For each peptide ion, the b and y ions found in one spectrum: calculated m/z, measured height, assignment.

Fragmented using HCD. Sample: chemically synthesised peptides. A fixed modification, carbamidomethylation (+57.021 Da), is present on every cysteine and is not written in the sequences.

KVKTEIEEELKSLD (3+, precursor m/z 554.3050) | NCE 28
peak_mz 134.0448; rel_int 999; annotation y1
peak_mz 228.1707; rel_int 200; annotation b2
peak_mz 247.1288; rel_int 257; annotation y2
peak_mz 288.1736; rel_int 43; annotation y5++
peak_mz 293.6816; rel_int 86; annotation b5++
peak_mz 334.1609; rel_int 128; annotation y3
peak_mz 350.2236; rel_int 457; annotation b6++
peak_mz 352.6949; rel_int 29; annotation y6++
peak_mz 356.2656; rel_int 86; annotation b3
peak_mz 414.7449; rel_int 585; annotation b7++
peak_mz 417.2162; rel_int 71; annotation y7++
peak_mz 457.3133; rel_int 29; annotation b4
peak_mz 462.2558; rel_int 685; annotation y4
peak_mz 479.2662; rel_int 442; annotation b8++
peak_mz 481.7375; rel_int 71; annotation y8++
peak_mz 538.2795; rel_int 86; annotation y9++
peak_mz 543.7875; rel_int 442; annotation b9++
peak_mz 575.3399; rel_int 870; annotation y5
peak_mz 586.3559; rel_int 371; annotation b5
peak_mz 600.3295; rel_int 185; annotation b10++
peak_mz 664.3770; rel_int 257; annotation b11++
peak_mz 699.4399; rel_int 328; annotation b6
peak_mz 704.3825; rel_int 599; annotation y6
peak_mz 707.8930; rel_int 357; annotation b12++
peak_mz 717.3721; rel_int 243; annotation y12++
peak_mz 764.4351; rel_int 371; annotation b13++
peak_mz 766.9063; rel_int 314; annotation y13++
peak_mz 828.4825; rel_int 228; annotation b7
peak_mz 833.4251; rel_int 742; annotation y7
peak_mz 957.5251; rel_int 71; annotation b8
peak_mz 962.4677; rel_int 314; annotation y8
peak_mz 1075.5518; rel_int 14; annotation y9
peak_mz 1086.5677; rel_int 71; annotation b9
peak_mz 1199.6519; rel_int 71; annotation b10

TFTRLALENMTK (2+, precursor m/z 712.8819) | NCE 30
peak_mz 147.1128; rel_int 509; annotation y1
peak_mz 248.1605; rel_int 589; annotation y2
peak_mz 249.1234; rel_int 80; annotation b2
peak_mz 379.2010; rel_int 170; annotation y3
peak_mz 466.7636; rel_int 50; annotation b8++
peak_mz 493.2439; rel_int 220; annotation y4
peak_mz 506.2722; rel_int 80; annotation b4
peak_mz 523.7851; rel_int 240; annotation b9++
peak_mz 588.8239; rel_int 40; annotation y10++
peak_mz 589.3054; rel_int 160; annotation b10++
peak_mz 619.3562; rel_int 70; annotation b5
peak_mz 622.2865; rel_int 130; annotation y5
peak_mz 639.8292; rel_int 40; annotation b11++
peak_mz 690.3933; rel_int 210; annotation b6
peak_mz 735.3705; rel_int 70; annotation y6
peak_mz 803.4774; rel_int 410; annotation b7
peak_mz 806.4077; rel_int 70; annotation y7
peak_mz 919.4918; rel_int 60; annotation y8
peak_mz 932.5200; rel_int 659; annotation b8
peak_mz 1046.5629; rel_int 999; annotation b9
peak_mz 1177.6034; rel_int 549; annotation b10
peak_mz 1278.6511; rel_int 320; annotation b11

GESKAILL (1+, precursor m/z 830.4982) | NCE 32
peak_mz 187.0713; rel_int 100; annotation b2
peak_mz 274.1034; rel_int 70; annotation b3
peak_mz 402.1983; rel_int 220; annotation b4
peak_mz 473.2354; rel_int 999; annotation b5
peak_mz 557.4021; rel_int 70; annotation y5
peak_mz 586.3195; rel_int 829; annotation b6
peak_mz 644.4341; rel_int 50; annotation y6
peak_mz 699.4036; rel_int 480; annotation b7

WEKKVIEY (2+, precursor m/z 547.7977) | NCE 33
peak_mz 182.0812; rel_int 999; annotation y1
peak_mz 311.1237; rel_int 222; annotation y2
peak_mz 316.1292; rel_int 333; annotation b2
peak_mz 457.2607; rel_int 222; annotation b7++
peak_mz 572.3191; rel_int 143; annotation b4
peak_mz 651.3712; rel_int 317; annotation y5
peak_mz 671.3875; rel_int 555; annotation b5
peak_mz 779.4662; rel_int 809; annotation y6
peak_mz 784.4716; rel_int 349; annotation b6
peak_mz 908.5088; rel_int 444; annotation y7
peak_mz 913.5142; rel_int 301; annotation b7

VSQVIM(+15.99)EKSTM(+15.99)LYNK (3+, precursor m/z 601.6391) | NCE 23
peak_mz 147.1128; rel_int 10; annotation y1
peak_mz 187.1077; rel_int 230; annotation b2
peak_mz 261.1557; rel_int 30; annotation y2
peak_mz 315.1663; rel_int 110; annotation b3
peak_mz 414.2347; rel_int 100; annotation b4
peak_mz 424.2191; rel_int 20; annotation y3
peak_mz 509.7655; rel_int 20; annotation b9++
peak_mz 527.3188; rel_int 20; annotation b5
peak_mz 537.3031; rel_int 10; annotation y4
peak_mz 565.2816; rel_int 40; annotation y9++
peak_mz 638.7993; rel_int 180; annotation y10++
peak_mz 684.3385; rel_int 20; annotation y5
peak_mz 695.3412; rel_int 579; annotation y11++
peak_mz 744.8755; rel_int 669; annotation y12++
peak_mz 785.3862; rel_int 20; annotation y6
peak_mz 803.3968; rel_int 10; annotation b7
peak_mz 808.9048; rel_int 839; annotation y13++
peak_mz 852.4208; rel_int 999; annotation y14++
peak_mz 872.4182; rel_int 30; annotation y7

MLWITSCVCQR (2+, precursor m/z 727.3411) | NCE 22
peak_mz 175.1190; rel_int 50; annotation y1
peak_mz 245.1318; rel_int 150; annotation b2
peak_mz 303.1775; rel_int 30; annotation y2
peak_mz 431.2112; rel_int 529; annotation b3
peak_mz 463.2082; rel_int 150; annotation y3
peak_mz 512.2391; rel_int 10; annotation y8++
peak_mz 544.2952; rel_int 190; annotation b4
peak_mz 562.2766; rel_int 100; annotation y4
peak_mz 605.2788; rel_int 639; annotation y9++
peak_mz 645.3429; rel_int 110; annotation b5
peak_mz 661.8209; rel_int 50; annotation y10++
peak_mz 722.3073; rel_int 160; annotation y5
peak_mz 732.3749; rel_int 30; annotation b6
peak_mz 809.3393; rel_int 430; annotation y6
peak_mz 892.4056; rel_int 20; annotation b7
peak_mz 910.3870; rel_int 999; annotation y7
peak_mz 991.4740; rel_int 30; annotation b8
peak_mz 1023.4710; rel_int 470; annotation y8
peak_mz 1209.5503; rel_int 250; annotation y9

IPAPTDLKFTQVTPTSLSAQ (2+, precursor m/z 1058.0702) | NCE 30
peak_mz 147.0764; rel_int 240; annotation y1
peak_mz 211.1441; rel_int 190; annotation b2
peak_mz 218.1135; rel_int 130; annotation y2
peak_mz 282.1812; rel_int 130; annotation b3
peak_mz 305.1456; rel_int 110; annotation y3
peak_mz 379.2340; rel_int 10; annotation b4
peak_mz 418.2296; rel_int 60; annotation y4
peak_mz 480.2816; rel_int 10; annotation b5
peak_mz 505.2617; rel_int 60; annotation y5
peak_mz 595.3086; rel_int 190; annotation b6
peak_mz 606.3093; rel_int 30; annotation y6
peak_mz 656.3690; rel_int 20; annotation b12++
peak_mz 703.3621; rel_int 999; annotation y7
peak_mz 704.3776; rel_int 160; annotation y13++
peak_mz 706.8928; rel_int 70; annotation b13++
peak_mz 708.3926; rel_int 80; annotation b7
peak_mz 755.4192; rel_int 40; annotation b14++
peak_mz 804.4098; rel_int 290; annotation y8
peak_mz 805.9431; rel_int 40; annotation b15++
peak_mz 836.4876; rel_int 90; annotation b8
peak_mz 849.4590; rel_int 100; annotation b16++
peak_mz 906.0011; rel_int 60; annotation b17++
peak_mz 917.4833; rel_int 50; annotation y17++
peak_mz 949.5171; rel_int 40; annotation b18++
peak_mz 983.5560; rel_int 60; annotation b9
peak_mz 985.0356; rel_int 30; annotation b19++
peak_mz 1001.5282; rel_int 40; annotation y19++
peak_mz 1031.5367; rel_int 40; annotation y10
peak_mz 1084.6038; rel_int 70; annotation b10
peak_mz 1132.5845; rel_int 40; annotation y11
peak_mz 1212.6624; rel_int 60; annotation b11
peak_mz 1311.7307; rel_int 210; annotation b12
peak_mz 1407.7478; rel_int 20; annotation y13
peak_mz 1412.7784; rel_int 380; annotation b13
peak_mz 1520.8319; rel_int 30; annotation y14
peak_mz 1610.8788; rel_int 20; annotation b15

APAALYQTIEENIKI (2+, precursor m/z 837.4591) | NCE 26
peak_mz 169.0972; rel_int 290; annotation b2
peak_mz 240.1343; rel_int 549; annotation b3
peak_mz 260.1969; rel_int 629; annotation y2
peak_mz 311.1714; rel_int 639; annotation b4
peak_mz 373.2809; rel_int 90; annotation y3
peak_mz 424.2554; rel_int 759; annotation b5
peak_mz 487.3239; rel_int 180; annotation y4
peak_mz 587.3188; rel_int 370; annotation b6
peak_mz 616.3665; rel_int 180; annotation y5
peak_mz 625.8350; rel_int 40; annotation y10++
peak_mz 715.3774; rel_int 220; annotation b7
peak_mz 745.4091; rel_int 320; annotation y6
peak_mz 753.4141; rel_int 50; annotation y13++
peak_mz 771.9117; rel_int 80; annotation b14++
peak_mz 801.9405; rel_int 410; annotation y14++
peak_mz 816.4250; rel_int 130; annotation b8
peak_mz 858.4931; rel_int 290; annotation y7
peak_mz 929.5091; rel_int 200; annotation b9
peak_mz 959.5408; rel_int 470; annotation y8
peak_mz 1058.5516; rel_int 170; annotation b10
peak_mz 1087.5994; rel_int 539; annotation y9
peak_mz 1187.5942; rel_int 140; annotation b11
peak_mz 1250.6627; rel_int 999; annotation y10
peak_mz 1301.6372; rel_int 180; annotation b12
peak_mz 1363.7467; rel_int 400; annotation y11
peak_mz 1414.7213; rel_int 290; annotation b13
peak_mz 1434.7838; rel_int 180; annotation y12
peak_mz 1505.8210; rel_int 120; annotation y13

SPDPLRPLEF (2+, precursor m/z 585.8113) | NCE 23
peak_mz 166.0863; rel_int 360; annotation y1
peak_mz 185.0921; rel_int 260; annotation b2
peak_mz 295.1288; rel_int 100; annotation y2
peak_mz 300.1190; rel_int 869; annotation b3
peak_mz 397.1718; rel_int 30; annotation b4
peak_mz 436.2554; rel_int 210; annotation y7++
peak_mz 438.7505; rel_int 40; annotation b8++
peak_mz 493.7689; rel_int 310; annotation y8++
peak_mz 503.2718; rel_int 999; annotation b9++
peak_mz 505.2657; rel_int 430; annotation y4
peak_mz 510.2558; rel_int 70; annotation b5
peak_mz 542.2953; rel_int 509; annotation y9++
peak_mz 661.3668; rel_int 120; annotation y5
peak_mz 666.3569; rel_int 430; annotation b6
peak_mz 774.4509; rel_int 60; annotation y6
peak_mz 871.5036; rel_int 929; annotation y7
peak_mz 876.4938; rel_int 190; annotation b8
peak_mz 986.5306; rel_int 370; annotation y8
peak_mz 1005.5364; rel_int 280; annotation b9

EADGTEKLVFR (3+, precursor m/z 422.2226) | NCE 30
peak_mz 175.1190; rel_int 380; annotation y1
peak_mz 201.0870; rel_int 20; annotation b2
peak_mz 211.1315; rel_int 20; annotation y3++
peak_mz 267.6736; rel_int 10; annotation y4++
peak_mz 322.1874; rel_int 929; annotation y2
peak_mz 331.7210; rel_int 130; annotation y5++
peak_mz 396.2423; rel_int 80; annotation y6++
peak_mz 421.2558; rel_int 959; annotation y3
peak_mz 446.7662; rel_int 210; annotation y7++
peak_mz 475.2769; rel_int 819; annotation y8++
peak_mz 532.7904; rel_int 999; annotation y9++
peak_mz 534.3398; rel_int 969; annotation y4
peak_mz 568.3090; rel_int 230; annotation y10++
peak_mz 662.4348; rel_int 420; annotation y5
peak_mz 791.4774; rel_int 250; annotation y6
peak_mz 892.5251; rel_int 20; annotation y7

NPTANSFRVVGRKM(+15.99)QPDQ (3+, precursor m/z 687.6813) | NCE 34
peak_mz 147.0764; rel_int 844; annotation y1
peak_mz 212.1030; rel_int 577; annotation b2
peak_mz 262.1034; rel_int 225; annotation y2
peak_mz 313.1506; rel_int 141; annotation b3
peak_mz 359.1561; rel_int 718; annotation y3
peak_mz 384.1878; rel_int 56; annotation b4
peak_mz 487.2147; rel_int 28; annotation y4
peak_mz 587.3058; rel_int 42; annotation y10++
peak_mz 650.3495; rel_int 253; annotation b12++
peak_mz 714.3969; rel_int 127; annotation b13++
peak_mz 738.8906; rel_int 113; annotation y12++
peak_mz 782.4067; rel_int 295; annotation y13++
peak_mz 787.9146; rel_int 56; annotation b14++
peak_mz 839.4281; rel_int 506; annotation y14++
peak_mz 851.9439; rel_int 113; annotation b15++
peak_mz 874.9467; rel_int 985; annotation y15++
peak_mz 925.4705; rel_int 999; annotation y16++
peak_mz 957.9838; rel_int 70; annotation b17++
peak_mz 973.9969; rel_int 183; annotation y17++
peak_mz 975.4677; rel_int 56; annotation y8

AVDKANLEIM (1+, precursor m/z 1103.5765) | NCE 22
peak_mz 286.1397; rel_int 20; annotation b3
peak_mz 414.2347; rel_int 60; annotation b4
peak_mz 485.2718; rel_int 140; annotation b5
peak_mz 599.3148; rel_int 120; annotation b6
peak_mz 690.3491; rel_int 10; annotation y6
peak_mz 712.3988; rel_int 400; annotation b7
peak_mz 818.4440; rel_int 50; annotation y7
peak_mz 841.4414; rel_int 559; annotation b8
peak_mz 933.4710; rel_int 60; annotation y8
peak_mz 954.5255; rel_int 999; annotation b9

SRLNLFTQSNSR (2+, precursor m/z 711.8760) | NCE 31
peak_mz 175.1190; rel_int 839; annotation y1
peak_mz 244.1404; rel_int 350; annotation b2
peak_mz 262.1510; rel_int 150; annotation y2
peak_mz 357.2245; rel_int 50; annotation b3
peak_mz 376.1939; rel_int 100; annotation y3
peak_mz 463.2259; rel_int 240; annotation y4
peak_mz 471.2674; rel_int 180; annotation b4
peak_mz 524.2827; rel_int 60; annotation b9++
peak_mz 581.3042; rel_int 60; annotation b10++
peak_mz 584.3515; rel_int 280; annotation b5
peak_mz 591.2845; rel_int 260; annotation y5
peak_mz 624.8202; rel_int 80; annotation b11++
peak_mz 668.3600; rel_int 140; annotation y11++
peak_mz 692.3322; rel_int 719; annotation y6
peak_mz 731.4199; rel_int 430; annotation b6
peak_mz 832.4676; rel_int 280; annotation b7
peak_mz 839.4006; rel_int 999; annotation y7
peak_mz 952.4847; rel_int 360; annotation y8
peak_mz 960.5261; rel_int 400; annotation b8
peak_mz 1047.5582; rel_int 130; annotation b9
peak_mz 1066.5276; rel_int 519; annotation y9
peak_mz 1161.6011; rel_int 240; annotation b10
peak_mz 1179.6117; rel_int 769; annotation y10
peak_mz 1248.6332; rel_int 210; annotation b11

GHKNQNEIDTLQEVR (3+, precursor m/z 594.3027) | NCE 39
peak_mz 175.1190; rel_int 460; annotation y1
peak_mz 195.0876; rel_int 500; annotation b2
peak_mz 219.1164; rel_int 20; annotation b4++
peak_mz 274.1874; rel_int 509; annotation y2
peak_mz 283.1457; rel_int 40; annotation b5++
peak_mz 323.1826; rel_int 70; annotation b3
peak_mz 340.1672; rel_int 40; annotation b6++
peak_mz 403.2299; rel_int 170; annotation y3
peak_mz 404.6884; rel_int 120; annotation b7++
peak_mz 437.2256; rel_int 70; annotation b4
peak_mz 518.7440; rel_int 40; annotation b9++
peak_mz 531.2885; rel_int 519; annotation y4
peak_mz 565.2841; rel_int 100; annotation b5
peak_mz 569.2678; rel_int 50; annotation b10++
peak_mz 644.3726; rel_int 310; annotation y5
peak_mz 679.3270; rel_int 80; annotation b6
peak_mz 745.4203; rel_int 659; annotation y6
peak_mz 808.3696; rel_int 120; annotation b7
peak_mz 860.4472; rel_int 999; annotation y7
peak_mz 921.4537; rel_int 30; annotation b8
peak_mz 973.5313; rel_int 230; annotation y8
peak_mz 1102.5739; rel_int 60; annotation y9
peak_mz 1216.6168; rel_int 20; annotation y10